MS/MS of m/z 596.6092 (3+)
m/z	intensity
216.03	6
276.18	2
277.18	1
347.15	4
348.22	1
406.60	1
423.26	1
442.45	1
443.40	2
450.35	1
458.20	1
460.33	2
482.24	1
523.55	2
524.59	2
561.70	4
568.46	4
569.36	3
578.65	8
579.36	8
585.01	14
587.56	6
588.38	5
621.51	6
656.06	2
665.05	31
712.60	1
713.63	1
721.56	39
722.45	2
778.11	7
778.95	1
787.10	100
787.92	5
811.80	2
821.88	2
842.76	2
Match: SQMLSSNNDVGHHAYK
Posterior probability: 90%
Formula: C74H114N24O26S; Mass error: +0.1 ppm; Share of listed intensity explained: 68%; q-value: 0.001; Source protein: Uncharacterized protein (NWMN_1237, A0A0H3K7W8); Position in protein: 55-70; Species: Staphylococcus aureus; Measured neutral mass: 1786.806 Da
What each peak is: 621.51 y11 2+ | 665.05 y12 2+ | 721.56 y13 2+ | 787.10 y14 2+ | 216.03 b2 | 347.15 b3 | 778.11 y14-H2O 2+

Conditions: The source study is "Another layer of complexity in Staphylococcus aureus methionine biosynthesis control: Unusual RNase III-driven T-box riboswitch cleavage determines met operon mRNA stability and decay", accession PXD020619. The material is from Staphylococcus aureus subsp. aureus str. Newman. Conditions of this sample: strain: Newman; material: cells; medium: chemically defined medium without methionine; treatment: methionine addition after methionine deprivation; dose: 10 mM methionine. Protein cleavage by trypsin. MS2 resolution: low (0.5 m/z tolerance).